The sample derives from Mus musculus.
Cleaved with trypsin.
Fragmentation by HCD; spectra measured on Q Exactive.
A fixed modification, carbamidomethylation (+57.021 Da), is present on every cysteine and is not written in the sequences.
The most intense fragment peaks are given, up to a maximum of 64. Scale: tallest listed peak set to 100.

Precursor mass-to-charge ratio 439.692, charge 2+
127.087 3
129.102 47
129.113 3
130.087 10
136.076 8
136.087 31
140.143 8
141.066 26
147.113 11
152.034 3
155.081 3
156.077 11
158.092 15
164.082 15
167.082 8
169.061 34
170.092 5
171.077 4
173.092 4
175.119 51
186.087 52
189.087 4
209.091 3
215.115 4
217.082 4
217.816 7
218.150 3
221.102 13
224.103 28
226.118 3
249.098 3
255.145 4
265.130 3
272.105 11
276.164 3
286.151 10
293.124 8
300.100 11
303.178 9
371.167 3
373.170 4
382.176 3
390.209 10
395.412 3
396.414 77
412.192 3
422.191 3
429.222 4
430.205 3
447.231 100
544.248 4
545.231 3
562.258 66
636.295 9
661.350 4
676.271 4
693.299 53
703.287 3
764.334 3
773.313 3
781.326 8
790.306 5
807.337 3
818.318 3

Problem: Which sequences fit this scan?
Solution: ANMDGSQR (confidence 99%)

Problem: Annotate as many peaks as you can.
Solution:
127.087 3 n/a
129.102 47 n/a
129.113 3 imm. R
130.087 10 n/a
136.076 8 n/a
136.087 31 n/a
140.143 8 n/a
141.066 26 n/a
147.113 11 n/a
152.034 3 n/a
155.081 3 n/a
156.077 11 n/a
158.092 15 a2
164.082 15 n/a
167.082 8 n/a
169.061 34 b2-NH3
170.092 5 n/a
171.077 4 n/a
173.092 4 n/a
175.119 51 y1
186.087 52 b2
189.087 4 n/a
209.091 3 n/a
215.115 4 y4-H2O++
217.082 4 n/a
217.816 7 n/a
218.150 3 n/a
221.102 13 n/a
224.103 28 n/a
226.118 3 n/a
249.098 3 n/a
255.145 4 n/a
265.130 3 n/a
272.105 11 n/a
276.164 3 n/a
286.151 10 y2-NH3
293.124 8 n/a
300.100 11 b3-NH3
303.178 9 y2
371.167 3 n/a
373.170 4 n/a
382.176 3 n/a
390.209 10 y3
395.412 3 n/a
396.414 77 n/a
412.192 3 n/a
422.191 3 n/a
429.222 4 y4-H2O
430.205 3 y4-NH3
447.231 100 y4
544.248 4 y5-H2O
545.231 3 y5-NH3
562.258 66 y5
636.295 9 n/a
661.350 4 n/a
676.271 4 y6-NH3
693.299 53 y6
703.287 3 n/a
764.334 3 n/a
773.313 3 n/a
781.326 8 n/a
790.306 5 n/a
807.337 3 y7
818.318 3 n/a

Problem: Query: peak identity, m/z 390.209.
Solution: Identity of m/z 390.209: y3 - the last 3 residues (SQR), charge 1+.

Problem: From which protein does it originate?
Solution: Pro-epidermal growth factor (Egf, P01132), residues 545 to 552.